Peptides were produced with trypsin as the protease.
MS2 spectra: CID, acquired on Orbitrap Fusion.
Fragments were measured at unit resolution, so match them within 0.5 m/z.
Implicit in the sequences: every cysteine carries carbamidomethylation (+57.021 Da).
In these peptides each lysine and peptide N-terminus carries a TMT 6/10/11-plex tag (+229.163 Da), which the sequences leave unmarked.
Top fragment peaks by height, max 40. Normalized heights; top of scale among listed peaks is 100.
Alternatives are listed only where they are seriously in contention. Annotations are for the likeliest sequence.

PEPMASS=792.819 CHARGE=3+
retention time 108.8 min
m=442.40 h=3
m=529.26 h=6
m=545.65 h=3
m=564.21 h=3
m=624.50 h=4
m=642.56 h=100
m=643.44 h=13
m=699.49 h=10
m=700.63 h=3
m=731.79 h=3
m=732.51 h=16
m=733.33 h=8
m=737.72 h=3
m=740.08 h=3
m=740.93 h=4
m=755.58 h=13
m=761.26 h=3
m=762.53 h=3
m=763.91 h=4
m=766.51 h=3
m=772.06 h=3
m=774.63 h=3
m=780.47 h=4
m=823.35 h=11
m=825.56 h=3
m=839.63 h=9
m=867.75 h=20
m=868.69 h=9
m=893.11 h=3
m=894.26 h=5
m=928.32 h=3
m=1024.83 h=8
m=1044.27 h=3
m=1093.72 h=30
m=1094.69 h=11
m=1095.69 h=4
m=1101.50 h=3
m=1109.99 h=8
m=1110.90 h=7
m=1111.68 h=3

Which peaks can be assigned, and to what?
732.51: y5
755.58: y10 2+
1024.83: y16 2+
442.40: b2
699.49: b5
867.75: b7
1093.72: b9
823.35: b12 2+
624.50: b4-H2O
642.56: y8 2+ or b4
839.63: y12 2+ or a7
700.63: b5 iso1
733.33: y5 iso1
868.69: b7 iso1
1094.69: b9 iso1

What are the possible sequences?
VLSLGPAPEPPKPATSK
Confidence in the match: 99%
Other possibilities: none

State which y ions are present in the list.
y5, y10 and y16.